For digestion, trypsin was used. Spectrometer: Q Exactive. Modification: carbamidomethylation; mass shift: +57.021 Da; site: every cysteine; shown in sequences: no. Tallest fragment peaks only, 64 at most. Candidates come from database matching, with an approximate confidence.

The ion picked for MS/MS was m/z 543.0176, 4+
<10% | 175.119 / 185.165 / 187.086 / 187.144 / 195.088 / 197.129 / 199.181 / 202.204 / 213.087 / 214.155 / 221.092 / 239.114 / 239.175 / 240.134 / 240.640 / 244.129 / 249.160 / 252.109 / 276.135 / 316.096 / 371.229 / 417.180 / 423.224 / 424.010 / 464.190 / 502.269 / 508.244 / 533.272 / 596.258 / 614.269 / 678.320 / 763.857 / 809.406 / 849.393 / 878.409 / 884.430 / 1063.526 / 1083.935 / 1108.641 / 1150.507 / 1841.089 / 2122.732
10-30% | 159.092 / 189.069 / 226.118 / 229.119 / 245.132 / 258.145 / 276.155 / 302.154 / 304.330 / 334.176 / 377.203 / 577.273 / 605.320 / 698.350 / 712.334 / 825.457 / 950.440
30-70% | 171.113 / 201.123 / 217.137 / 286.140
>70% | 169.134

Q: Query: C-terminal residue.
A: Residue: lysine (K).

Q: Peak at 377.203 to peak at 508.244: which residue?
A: The residue mass of methionine (M) is 131.040, which matches the gap of 131.041.

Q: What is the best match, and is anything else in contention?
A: IMGLDLPDGGHLTHGFMTEK (confidence 0.99)

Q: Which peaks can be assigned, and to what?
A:
- 217.137: a2
- 245.132: b2
- 252.109: internal GGH
- 258.145: y2-H2O
- 276.155: y2
- 286.140: internal GLD
- 302.154: b3
- 377.203: y3
- 417.180: internal MGLD
- 464.190: internal PDGGH
- 508.244: y4
- 577.273: internal PDGGHL
- 712.334: y6
- 763.857: y14++
- 849.393: y7
- 950.440: y8
- 1063.526: y9